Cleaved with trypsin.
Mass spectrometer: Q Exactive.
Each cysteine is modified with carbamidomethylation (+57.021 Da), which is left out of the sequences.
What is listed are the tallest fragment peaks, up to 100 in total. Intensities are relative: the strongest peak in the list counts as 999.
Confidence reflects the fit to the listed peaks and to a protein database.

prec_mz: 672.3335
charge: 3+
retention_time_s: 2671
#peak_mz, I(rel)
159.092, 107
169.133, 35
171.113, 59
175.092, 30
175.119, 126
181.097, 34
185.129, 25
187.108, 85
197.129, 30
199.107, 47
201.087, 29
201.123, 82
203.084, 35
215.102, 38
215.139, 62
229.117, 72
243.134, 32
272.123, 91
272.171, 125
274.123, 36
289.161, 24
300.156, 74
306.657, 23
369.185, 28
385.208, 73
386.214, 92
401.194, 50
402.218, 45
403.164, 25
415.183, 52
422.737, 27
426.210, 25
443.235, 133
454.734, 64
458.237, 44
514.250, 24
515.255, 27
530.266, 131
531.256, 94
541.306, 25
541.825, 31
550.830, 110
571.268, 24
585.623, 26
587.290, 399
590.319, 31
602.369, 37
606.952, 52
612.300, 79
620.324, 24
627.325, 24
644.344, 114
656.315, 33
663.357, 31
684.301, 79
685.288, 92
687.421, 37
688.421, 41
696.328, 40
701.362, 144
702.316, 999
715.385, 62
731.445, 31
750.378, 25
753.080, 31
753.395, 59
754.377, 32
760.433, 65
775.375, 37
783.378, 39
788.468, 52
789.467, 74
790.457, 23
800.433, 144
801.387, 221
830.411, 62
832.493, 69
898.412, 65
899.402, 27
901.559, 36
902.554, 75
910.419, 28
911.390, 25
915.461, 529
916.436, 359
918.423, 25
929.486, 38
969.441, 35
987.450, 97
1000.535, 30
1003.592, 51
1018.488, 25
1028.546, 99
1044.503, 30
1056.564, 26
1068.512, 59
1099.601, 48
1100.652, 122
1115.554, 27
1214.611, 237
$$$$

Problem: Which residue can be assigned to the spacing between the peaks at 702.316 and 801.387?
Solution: It works out to 99.071, which fits valine (V) (residue mass 99.068).

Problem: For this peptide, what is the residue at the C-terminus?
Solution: The residue is arginine (R).

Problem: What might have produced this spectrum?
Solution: KMAAELGVDLADVN(deam)GSGPGGR 0.99

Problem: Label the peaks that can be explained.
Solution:
m/z 171.11: int. LG
m/z 175.09: int. MA-CO
m/z 175.12: y1
m/z 185.13: int. LA
m/z 187.11: int. VD-CO
m/z 201.09: int. AE
m/z 201.12: int. DL-CO
m/z 203.08: int. MA
m/z 215.10: int. VD
m/z 215.14: int. EL-CO
m/z 229.12: int. DL
m/z 243.13: int. EL
m/z 272.12: int. AAE
m/z 274.12: int. MAA
m/z 289.16: y3
m/z 300.16: int. ELG
m/z 369.19: y4-NH3
m/z 385.21: int. AAEL
m/z 386.21: y4
m/z 401.19: y9^2+
m/z 402.22: b4
m/z 403.16: int. MAAE
m/z 415.18: int. DLAD
m/z 426.21: y5-NH3
m/z 443.24: y5
m/z 458.24: b9^2+
m/z 530.27: y6
m/z 531.26: b5
m/z 587.29: y7
m/z 627.33: b6-NH3
m/z 644.34: b6
m/z 684.30: y8-H2O
m/z 685.29: y8-NH3
m/z 701.36: b7
m/z 702.32: y8
m/z 783.38: y9-H2O
m/z 800.43: b8
m/z 801.39: y9
m/z 898.41: y10-H2O
m/z 915.46: b9
m/z 969.44: y11-H2O
m/z 987.45: y11
m/z 1028.55: b10
m/z 1214.61: b12

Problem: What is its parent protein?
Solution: Dihydrolipoamide acetyltransferase component of pyruvate dehydrogenase complex (sucB, Q0RFF3), residues 180 to 200.

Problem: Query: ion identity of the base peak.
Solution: The ion at m/z 702.316 is y8, corresponding to the last 8 residues (NGSGPGGR), charge 1+.

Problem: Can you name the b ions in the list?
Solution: b4, b5, b6, b7, b8, b9, b10 and b12.

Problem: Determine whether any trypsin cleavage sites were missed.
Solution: After K1; 1 in total.